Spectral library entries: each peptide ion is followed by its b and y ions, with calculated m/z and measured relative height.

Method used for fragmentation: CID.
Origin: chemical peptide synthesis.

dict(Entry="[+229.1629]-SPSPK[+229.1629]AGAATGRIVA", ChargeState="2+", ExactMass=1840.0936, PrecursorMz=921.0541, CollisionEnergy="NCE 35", peaks=[(302.207, 1, "y3"), (317.202, 14, "b1"), (408.240, 2, "y9++"), (443.759, 2, "y10++"), (458.309, 3, "y4"), (501.287, 10, "b3"), (515.330, 4, "y5"), (542.332, 2, "b7++"), (577.850, 3, "b8++"), (598.340, 8, "b4"), (613.369, 8, "b9++"), (616.378, 8, "y6"), (622.388, 8, "y11++"), (663.893, 11, "b10++"), (670.914, 37, "y12++"), (687.415, 6, "y7"), (692.403, 7, "b11++"), (714.430, 8, "y13++"), (758.452, 7, "y8"), (762.957, 100, "y14++"), (770.454, 52, "b12++"), (815.473, 22, "y9"), (826.996, 24, "b13++"), (876.530, 88, "b14++"), (886.510, 42, "y10"), (955.598, 6, "b5"), (1026.635, 9, "b6"), (1083.656, 3, "b7"), (1154.693, 6, "b8"), (1225.730, 6, "b9"), (1243.768, 6, "y11"), (1326.778, 1, "b10"), (1340.821, 21, "y12"), (1383.800, 2, "b11"), (1427.853, 3, "y13"), (1524.906, 37, "y14"), (1652.985, 1, "b13")])

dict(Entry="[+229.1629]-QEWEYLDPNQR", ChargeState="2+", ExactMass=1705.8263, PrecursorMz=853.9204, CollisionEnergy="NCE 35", peaks=[(358.229, 2, "b1"), (487.271, 5, "b2"), (514.273, 91, "y4"), (629.300, 1, "y5"), (673.351, 3, "b3"), (802.393, 8, "b4"), (905.448, 4, "y7"), (965.457, 5, "b5"), (1034.490, 2, "y8"), (1078.541, 5, "b6"), (1193.568, 100, "b7"), (1220.569, 4, "y9"), (1349.612, 2, "y10"), (1532.722, 1, "b10")])

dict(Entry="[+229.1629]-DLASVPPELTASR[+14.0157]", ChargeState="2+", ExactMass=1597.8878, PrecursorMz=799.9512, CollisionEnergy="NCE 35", peaks=[(345.197, 23, "b1"), (345.693, 7, "y6++"), (347.204, 2, "y3"), (448.251, 1, "y4"), (458.281, 18, "b2"), (529.318, 26, "b3"), (561.336, 11, "y5"), (616.350, 45, "b4"), (627.856, 3, "y12++"), (690.378, 3, "y6"), (715.419, 72, "b5"), (787.431, 4, "y7"), (812.472, 3, "b6"), (884.484, 100, "y8"), (983.552, 8, "y9"), (1038.567, 3, "b8"), (1070.584, 13, "y10"), (1141.621, 9, "y11"), (1254.705, 3, "y12")])

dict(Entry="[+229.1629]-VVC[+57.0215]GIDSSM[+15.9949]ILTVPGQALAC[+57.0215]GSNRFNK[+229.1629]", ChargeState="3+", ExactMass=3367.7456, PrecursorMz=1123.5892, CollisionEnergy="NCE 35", peaks=[(588.338, 25, "b3"), (758.443, 25, "b5"), (873.470, 50, "b6"), (874.957, 75, "y14++"), (960.502, 12, "b7"), (975.015, 12, "y16++"), (1031.557, 25, "y17++"), (1047.534, 12, "b8"), (1088.099, 100, "y18++"), (1194.570, 12, "b9"), (1248.649, 50, "y21++"), (1440.224, 12, "b25++"), (1520.764, 12, "y26++"), (1521.785, 38, "b12"), (1748.906, 50, "y14")])

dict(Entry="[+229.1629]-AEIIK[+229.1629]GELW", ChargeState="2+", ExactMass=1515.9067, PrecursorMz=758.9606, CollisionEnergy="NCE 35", peaks=[(301.207, 4, "b1"), (430.250, 13, "b2"), (431.255, 2, "y5++"), (507.342, 19, "b5++"), (535.852, 7, "b6++"), (543.334, 9, "b3"), (544.339, 4, "y7++"), (600.374, 100, "b7++"), (656.418, 53, "b4"), (861.503, 11, "y5"), (974.587, 10, "y6"), (1013.676, 2, "b5"), (1087.671, 9, "y7"), (1199.740, 2, "b7"), (1216.714, 6, "y8")])

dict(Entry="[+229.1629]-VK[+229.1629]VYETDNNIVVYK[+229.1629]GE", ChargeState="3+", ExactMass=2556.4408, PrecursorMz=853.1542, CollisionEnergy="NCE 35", peaks=[(329.239, 1, "b1"), (343.752, 2, "b2++"), (393.286, 3, "b3++"), (474.818, 3, "b4++"), (539.339, 12, "b5++"), (562.340, 7, "y3"), (575.837, 2, "y8++"), (589.863, 5, "b6++"), (647.376, 100, "b7++"), (686.497, 2, "b2"), (704.398, 10, "b8++"), (725.403, 26, "y4"), (740.896, 1, "y11++"), (761.419, 45, "b9++"), (785.565, 31, "b3"), (817.961, 52, "b10++"), (824.472, 28, "y5"), (867.496, 21, "b11++"), (917.030, 19, "b12++"), (923.540, 34, "y6"), (948.628, 2, "b4"), (998.561, 3, "b13++"), (1036.624, 5, "y7"), (1077.671, 4, "b5"), (1115.112, 4, "y15++"), (1150.667, 4, "y8"), (1178.719, 4, "b6"), (1264.710, 28, "y9"), (1293.745, 2, "b7"), (1379.737, 2, "y10"), (1407.788, 1, "b8"), (1480.785, 2, "y11")])

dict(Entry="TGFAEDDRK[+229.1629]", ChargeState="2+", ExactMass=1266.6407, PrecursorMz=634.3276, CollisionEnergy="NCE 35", peaks=[(306.145, 19, "b3"), (376.276, 81, "y1"), (377.182, 37, "b4"), (381.719, 44, "y4++"), (446.240, 15, "y5++"), (481.759, 30, "y6++"), (506.225, 15, "b5"), (532.377, 100, "y2"), (555.293, 67, "y7++"), (583.804, 33, "y8++"), (621.251, 22, "b6"), (647.404, 22, "y3"), (736.278, 30, "b7"), (762.431, 11, "y4"), (891.473, 11, "y5"), (892.380, 26, "b8"), (962.510, 11, "y6"), (1109.579, 19, "y7")])

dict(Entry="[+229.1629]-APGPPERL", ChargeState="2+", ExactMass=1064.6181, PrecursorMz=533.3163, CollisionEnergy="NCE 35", peaks=[(288.203, 14, "y2"), (301.207, 61, "b1"), (306.179, 1, "y5++"), (383.216, 3, "y7++"), (398.260, 1, "b2"), (455.282, 19, "b3"), (467.769, 21, "b7++"), (514.298, 5, "y4"), (552.334, 5, "b4"), (611.351, 5, "y5"), (668.373, 3, "y6"), (765.425, 100, "y7"), (778.430, 20, "b6")])

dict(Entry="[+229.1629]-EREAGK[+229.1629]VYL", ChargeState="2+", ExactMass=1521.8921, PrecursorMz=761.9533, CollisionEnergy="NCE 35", peaks=[(359.213, 4, "b1"), (515.314, 10, "b2"), (565.340, 35, "b6++"), (582.851, 59, "y8++"), (614.874, 72, "b7++"), (644.357, 12, "b3"), (696.406, 100, "b8++"), (715.394, 5, "b4"), (751.492, 2, "y4"), (772.415, 2, "b5"), (808.513, 7, "y5"), (879.550, 19, "y6"), (1008.593, 16, "y7"), (1164.694, 5, "y8"), (1228.741, 1, "b7")])

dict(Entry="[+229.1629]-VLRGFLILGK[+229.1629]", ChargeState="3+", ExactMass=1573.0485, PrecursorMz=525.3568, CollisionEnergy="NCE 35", peaks=[(299.716, 14, "b3++"), (329.239, 10, "b1"), (376.276, 38, "y1"), (401.760, 14, "b5++"), (433.297, 100, "y2"), (442.323, 14, "b2"), (458.303, 33, "b6++"), (460.313, 5, "y6++"), (488.823, 14, "y7++"), (514.845, 67, "b7++"), (546.381, 86, "y3"), (571.387, 43, "b8++"), (598.424, 5, "b3"), (599.897, 5, "b9++"), (623.416, 19, "y9++"), (659.465, 29, "y4"), (915.598, 10, "b6"), (976.639, 10, "y7"), (1028.682, 10, "b7")])

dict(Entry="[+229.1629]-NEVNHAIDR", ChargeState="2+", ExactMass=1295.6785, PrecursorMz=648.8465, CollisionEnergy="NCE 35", peaks=[(290.146, 7, "y2"), (344.213, 9, "b1"), (403.230, 18, "y3"), (412.722, 62, "y7++"), (447.735, 58, "b6++"), (473.256, 58, "b2"), (474.267, 27, "y4"), (477.244, 4, "y8++"), (504.277, 36, "b7++"), (561.791, 49, "b8++"), (572.324, 36, "b3"), (611.326, 36, "y5"), (686.367, 42, "b4"), (725.369, 29, "y6"), (823.426, 24, "b5"), (824.437, 53, "y7"), (894.463, 27, "b6"), (953.480, 18, "y8"), (1007.547, 11, "b7"), (1122.574, 100, "b8")])

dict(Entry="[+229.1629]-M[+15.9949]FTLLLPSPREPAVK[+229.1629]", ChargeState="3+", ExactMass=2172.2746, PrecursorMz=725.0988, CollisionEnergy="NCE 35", peaks=[(376.276, 30, "y1"), (377.206, 16, "b1"), (464.793, 2, "y6++"), (475.344, 7, "y2"), (513.319, 14, "y7++"), (524.274, 7, "b2"), (556.835, 5, "y8++"), (605.361, 89, "y9++"), (625.322, 14, "b3"), (643.434, 77, "y4"), (661.903, 30, "y10++"), (701.410, 25, "b10++"), (718.445, 28, "y11++"), (738.406, 11, "b4"), (765.931, 58, "b11++"), (772.477, 18, "y5"), (774.987, 51, "y12++"), (814.458, 2, "b12++"), (825.511, 30, "y13++"), (849.976, 9, "b13++"), (851.490, 37, "b5"), (899.510, 100, "b14++"), (964.574, 42, "b6"), (1025.630, 2, "y7"), (1148.659, 7, "b8"), (1209.715, 12, "y9")])

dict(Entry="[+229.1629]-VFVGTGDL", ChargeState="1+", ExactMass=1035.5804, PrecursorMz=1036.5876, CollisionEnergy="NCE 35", peaks=[(329.239, 52, "b1"), (405.198, 3, "y4"), (462.219, 7, "y5"), (476.307, 100, "b2"), (561.288, 5, "y6"), (575.375, 81, "b3"), (632.397, 34, "b4"), (708.356, 10, "y7"), (733.445, 29, "b5"), (790.466, 17, "b6"), (905.493, 80, "b7")])

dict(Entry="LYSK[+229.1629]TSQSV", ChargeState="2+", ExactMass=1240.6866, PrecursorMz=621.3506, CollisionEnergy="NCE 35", peaks=[(205.118, 4, "y2"), (277.155, 9, "b2"), (333.177, 9, "y3"), (361.226, 2, "b4++"), (364.187, 4, "b3"), (411.750, 5, "b5++"), (420.209, 9, "y4"), (439.761, 3, "y6++"), (455.266, 7, "b6++"), (483.277, 34, "y7++"), (519.295, 64, "b7++"), (521.257, 14, "y5"), (562.811, 100, "b8++"), (564.809, 19, "y8++"), (721.445, 23, "b4"), (822.492, 21, "b5"), (878.514, 9, "y6"), (909.524, 27, "b6"), (965.547, 30, "y7"), (1037.583, 11, "b7")])